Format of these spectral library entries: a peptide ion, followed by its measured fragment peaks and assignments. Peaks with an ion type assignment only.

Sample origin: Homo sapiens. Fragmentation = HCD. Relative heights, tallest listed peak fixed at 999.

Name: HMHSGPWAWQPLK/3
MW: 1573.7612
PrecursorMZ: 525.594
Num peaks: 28
110.072 389 Imm-H
129.102 543 y1-18
130.086 207 y1-17
147.113 331 y1
159.092 420 Imm-W
183.149 195 int. PL-28
211.144 112 int. PL
256.145 121 int. PW-28
260.197 117 y2
266.608 178 b5-18^2
269.106 295 b2
275.613 203 b5^2
284.140 108 int. PW
315.144 136 int. WQ
324.140 338 b6^2
357.249 999 y3
388.155 297 b3-18
417.178 292 b7^2
452.698 269 b8^2
467.299 129 y4-18
468.284 265 y4-17
532.205 189 b5-18
545.737 115 b9^2
550.215 425 b5
671.391 250 y5
742.426 510 y6
904.385 166 b8
928.504 283 y7
Reliability: 0.99